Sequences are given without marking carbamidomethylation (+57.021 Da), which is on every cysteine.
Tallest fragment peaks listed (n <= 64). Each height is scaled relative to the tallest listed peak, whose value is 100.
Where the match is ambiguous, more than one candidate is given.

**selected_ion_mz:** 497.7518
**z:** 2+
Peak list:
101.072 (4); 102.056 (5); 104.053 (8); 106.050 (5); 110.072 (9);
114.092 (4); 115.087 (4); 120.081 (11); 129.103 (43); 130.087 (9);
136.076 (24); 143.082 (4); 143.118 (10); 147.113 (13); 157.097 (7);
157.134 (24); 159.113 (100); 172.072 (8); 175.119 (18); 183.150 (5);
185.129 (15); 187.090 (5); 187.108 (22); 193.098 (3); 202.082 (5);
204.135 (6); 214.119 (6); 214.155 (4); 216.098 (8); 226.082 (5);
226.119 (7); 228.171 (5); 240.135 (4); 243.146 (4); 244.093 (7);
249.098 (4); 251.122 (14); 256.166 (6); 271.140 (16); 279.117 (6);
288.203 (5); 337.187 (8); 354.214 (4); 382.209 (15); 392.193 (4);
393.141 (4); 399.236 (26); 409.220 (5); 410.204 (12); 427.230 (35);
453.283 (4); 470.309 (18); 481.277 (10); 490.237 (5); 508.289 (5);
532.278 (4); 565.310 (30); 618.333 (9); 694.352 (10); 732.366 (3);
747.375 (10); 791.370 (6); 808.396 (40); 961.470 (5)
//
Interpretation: SVNEGGYIR
Certainty: secure, 99%
Precursor mass error: +1.1 ppm; Explained intensity: 37%; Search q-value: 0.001; Protein match: Zinc finger and BTB domain-containing protein 11 (Zbtb11, G5E8B9); Position in protein: 508-516; Organism: Mus musculus
Fragment assignments:
| m/z | ion |
|---|---|
| 159.113 | a2 |
| 808.396 | y7 |
| 565.310 | y5 |
| 136.076 | Imm-Y |
| 187.108 | b2 |
| 175.119 | y1 |
| 694.352 | y6 |
| 244.093 | internal EGG |
| 791.370 | y7-17 |
| 508.289 | y4 |
| 226.082 | internal EGG-18 |
| 102.056 | Imm-E |
| 288.203 | y2 |

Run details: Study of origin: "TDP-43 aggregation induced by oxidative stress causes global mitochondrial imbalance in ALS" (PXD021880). Source species: Mus musculus. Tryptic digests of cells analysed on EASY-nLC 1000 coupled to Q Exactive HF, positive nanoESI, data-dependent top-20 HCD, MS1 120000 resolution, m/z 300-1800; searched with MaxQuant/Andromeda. Proteolytic enzyme: trypsin. Data acquired on Q Exactive HF. Processing: isotope clusters collapsed and converted to charge 1; other peaks left as measured.